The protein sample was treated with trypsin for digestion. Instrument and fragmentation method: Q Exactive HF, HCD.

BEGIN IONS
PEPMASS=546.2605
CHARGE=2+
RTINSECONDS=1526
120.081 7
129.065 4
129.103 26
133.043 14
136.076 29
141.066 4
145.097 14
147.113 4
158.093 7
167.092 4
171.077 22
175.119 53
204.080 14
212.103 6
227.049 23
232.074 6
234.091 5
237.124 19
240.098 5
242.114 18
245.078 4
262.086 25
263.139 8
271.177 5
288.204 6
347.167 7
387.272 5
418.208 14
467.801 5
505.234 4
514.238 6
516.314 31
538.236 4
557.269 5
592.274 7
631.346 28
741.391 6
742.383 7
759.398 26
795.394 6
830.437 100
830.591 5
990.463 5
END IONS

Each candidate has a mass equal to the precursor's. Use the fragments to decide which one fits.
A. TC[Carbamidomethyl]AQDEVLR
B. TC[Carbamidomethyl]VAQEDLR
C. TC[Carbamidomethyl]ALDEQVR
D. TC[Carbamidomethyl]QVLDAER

A
Ion matches (b and y): 9 for A, 5 for B, 5 for C and 4 for D.

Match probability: 0.99
Interpreted peaks:
| m/z | ion |
|---|---|
| 175.12 | y1 |
| 288.20 | y2 |
| 387.27 | y3 |
| 516.31 | y4 |
| 631.35 | y5 |
| 759.40 | y6 |
| 830.44 | y7 |
| 990.46 | y8 |
| 262.09 | b2 |
| 158.09 | y1-NH3 |
| 271.18 | y2-NH3 |
| 741.39 | y6-H2O |
| 234.09 | a2 |
| 204.08 | internal C[Carbamidomethyl]A-CO |
| 232.07 | internal C[Carbamidomethyl]A |
| 245.08 | internal DE |
| 133.04 | imm C(cam) |